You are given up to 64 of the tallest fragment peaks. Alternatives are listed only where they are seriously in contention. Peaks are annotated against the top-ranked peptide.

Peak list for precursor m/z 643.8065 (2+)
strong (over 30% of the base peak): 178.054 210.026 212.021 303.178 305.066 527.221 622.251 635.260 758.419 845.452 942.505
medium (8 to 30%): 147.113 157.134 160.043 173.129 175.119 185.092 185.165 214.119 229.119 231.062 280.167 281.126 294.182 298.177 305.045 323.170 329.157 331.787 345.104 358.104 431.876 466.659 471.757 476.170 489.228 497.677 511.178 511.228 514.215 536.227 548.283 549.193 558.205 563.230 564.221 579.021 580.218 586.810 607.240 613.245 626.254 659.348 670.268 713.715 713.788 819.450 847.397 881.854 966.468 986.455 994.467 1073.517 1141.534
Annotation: 175.119 -> y1, 231.062 -> b2, 280.167 -> PSL-H2O internal, 298.177 -> PSL internal, 323.170 -> y5++, 345.104 -> b3, 471.757 -> y8++, 511.178 -> b5-H2O, 548.283 -> y4, 758.419 -> y6, 845.452 -> y7, 942.505 -> y8
Candidate: DDNPSLPPFER (0.99)
PTMs: none; Formula: C56H83N15O20; Calculated monoisotopic mass: 1285.5939 Da; Explained intensity: 24%; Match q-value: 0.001; Protein's organism: Mus musculus

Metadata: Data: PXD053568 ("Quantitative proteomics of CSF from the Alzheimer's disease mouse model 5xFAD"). Origin (species): Mus musculus. 5 µL CSF digested with LysC/trypsin in ammonium bicarbonate with deoxycholate, reduced and alkylated, STAGE-tip C18 desalting; EASY-nLC 1000, 120 min gradient, Q Exactive HF, DDA and DIA; label-free quantification. Experimental condition: material: cerebrospinal fluid. Proteolytic enzyme: trypsin. Instrument = Q Exactive HF; fragmentation = HCD.